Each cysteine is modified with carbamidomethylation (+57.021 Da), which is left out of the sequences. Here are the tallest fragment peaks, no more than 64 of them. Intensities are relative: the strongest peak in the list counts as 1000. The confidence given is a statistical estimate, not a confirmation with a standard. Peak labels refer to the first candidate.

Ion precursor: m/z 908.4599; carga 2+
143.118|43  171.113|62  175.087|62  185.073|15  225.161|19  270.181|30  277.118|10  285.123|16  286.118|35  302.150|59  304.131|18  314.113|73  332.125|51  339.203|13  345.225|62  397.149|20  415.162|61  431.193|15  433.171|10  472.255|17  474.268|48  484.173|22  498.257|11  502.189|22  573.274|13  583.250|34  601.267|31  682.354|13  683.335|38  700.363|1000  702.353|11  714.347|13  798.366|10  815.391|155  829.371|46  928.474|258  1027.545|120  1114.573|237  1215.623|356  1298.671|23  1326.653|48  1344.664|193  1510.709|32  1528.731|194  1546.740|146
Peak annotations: 143.118 is a2 | 171.113 is b2 | 270.181 is b3 | 302.150 is internal-VW[Oxidation] | 304.131 is internal-W[Oxidation]E-28 | 314.113 is internal-W[Oxidation]E-18 | 332.125 is internal-W[Oxidation]E | 345.225 is y3 | 415.162 is internal-W[Oxidation]ET-18 | 431.193 is internal-VW[Oxidation]E | 433.171 is internal-W[Oxidation]ET | 472.255 is b4 | 474.268 is y4 | 682.354 is y6-18 | 683.335 is y6-17 | 700.363 is y6 | 702.353 is b6 | 798.366 is y7-17 | 815.391 is y7 | 928.474 is y8 | 1027.545 is y9 | 1114.573 is y10 | 1215.623 is y11 | 1326.653 is y12-18 | 1344.664 is y12 | 1510.709 is b14-18 | 1528.731 is b14 | 1546.740 is y13
Rank 1: GLVW[Oxidation]ETSVLDPEEGIR
Chance of being right: 90%
Other possibilities: -
PTMs: oxidation on W4 | Elemental formula: C80H126N20O28 | Calculated monoisotopic mass: 1814.9050 Da | Mass error: +0.1 ppm | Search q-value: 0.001 | Taxon: Trichoplusia ni

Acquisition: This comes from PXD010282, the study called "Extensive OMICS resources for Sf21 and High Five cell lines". The study covers Spodoptera frugiperda and Trichoplusia ni. Sample conditions: strain: High Five; material: cells; extract: tryptic peptides, high pH reversed-phase prefractionated; method: MaxQuant Andromeda peak list, HCD FTMS. Proteolysis: trypsin. Fragments with a clear isotope pattern were recalculated as singly charged ions.